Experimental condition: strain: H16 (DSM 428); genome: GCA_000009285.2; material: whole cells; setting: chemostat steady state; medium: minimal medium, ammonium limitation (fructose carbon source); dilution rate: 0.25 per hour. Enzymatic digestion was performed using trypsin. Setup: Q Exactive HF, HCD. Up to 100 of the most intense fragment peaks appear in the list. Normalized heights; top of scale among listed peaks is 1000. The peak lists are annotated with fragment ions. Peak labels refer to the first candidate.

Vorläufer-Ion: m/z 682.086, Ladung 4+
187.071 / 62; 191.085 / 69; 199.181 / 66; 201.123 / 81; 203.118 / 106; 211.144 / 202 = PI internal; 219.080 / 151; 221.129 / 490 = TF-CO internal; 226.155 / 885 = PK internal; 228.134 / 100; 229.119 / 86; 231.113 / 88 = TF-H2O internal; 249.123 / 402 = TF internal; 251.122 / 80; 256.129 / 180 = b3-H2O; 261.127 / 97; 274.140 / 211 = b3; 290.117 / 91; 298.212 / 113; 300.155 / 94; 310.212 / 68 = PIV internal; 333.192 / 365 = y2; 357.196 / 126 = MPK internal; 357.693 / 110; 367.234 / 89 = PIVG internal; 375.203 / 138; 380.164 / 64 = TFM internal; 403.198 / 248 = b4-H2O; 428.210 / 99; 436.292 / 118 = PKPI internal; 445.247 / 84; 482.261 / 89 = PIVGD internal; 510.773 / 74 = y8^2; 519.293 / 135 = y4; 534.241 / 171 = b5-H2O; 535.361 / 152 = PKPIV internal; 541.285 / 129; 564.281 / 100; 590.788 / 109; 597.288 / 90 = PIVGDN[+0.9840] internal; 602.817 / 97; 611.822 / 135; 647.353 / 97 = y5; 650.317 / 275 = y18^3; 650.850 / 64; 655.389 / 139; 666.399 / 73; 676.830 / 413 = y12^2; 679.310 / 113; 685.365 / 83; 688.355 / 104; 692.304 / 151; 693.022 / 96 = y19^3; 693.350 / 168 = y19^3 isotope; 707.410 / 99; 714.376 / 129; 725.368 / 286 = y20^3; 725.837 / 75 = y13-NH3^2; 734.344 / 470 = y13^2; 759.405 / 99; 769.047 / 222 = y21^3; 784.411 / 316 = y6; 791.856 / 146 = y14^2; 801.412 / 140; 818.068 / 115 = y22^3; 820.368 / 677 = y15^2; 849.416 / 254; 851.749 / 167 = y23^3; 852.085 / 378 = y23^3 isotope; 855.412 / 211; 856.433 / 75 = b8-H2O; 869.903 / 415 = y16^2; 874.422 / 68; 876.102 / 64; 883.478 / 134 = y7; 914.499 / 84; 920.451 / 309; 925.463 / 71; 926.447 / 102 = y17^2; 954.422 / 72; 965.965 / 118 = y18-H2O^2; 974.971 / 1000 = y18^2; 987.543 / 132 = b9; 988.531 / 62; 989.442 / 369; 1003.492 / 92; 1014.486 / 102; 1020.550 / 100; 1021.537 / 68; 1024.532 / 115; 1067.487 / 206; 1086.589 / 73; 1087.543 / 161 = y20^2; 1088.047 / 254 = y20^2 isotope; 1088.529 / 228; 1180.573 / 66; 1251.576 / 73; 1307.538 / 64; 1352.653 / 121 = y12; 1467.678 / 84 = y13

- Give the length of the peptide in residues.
  Its length is 25 residues.

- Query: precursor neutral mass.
  Evaluating 4 × (m/z − 1.00728) gives 2724.315 Da.

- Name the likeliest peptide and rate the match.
  TATFMPKPIVGDN[+0.9840]GSGMHVHQSVWK
P(correct): 99%

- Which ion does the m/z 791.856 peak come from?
  The identity of the m/z 791.856 peak is y14^2: the last 14 residues (DNGSGMHVHQSVWK), charge 2+.

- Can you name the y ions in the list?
  y2, y4, y5, y6, y7, y8, y12, y13, y14, y15, y16, y17, y18, y19, y20, y21, y22 and y23.

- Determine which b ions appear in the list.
  b3 and b9.

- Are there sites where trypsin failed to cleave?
  None.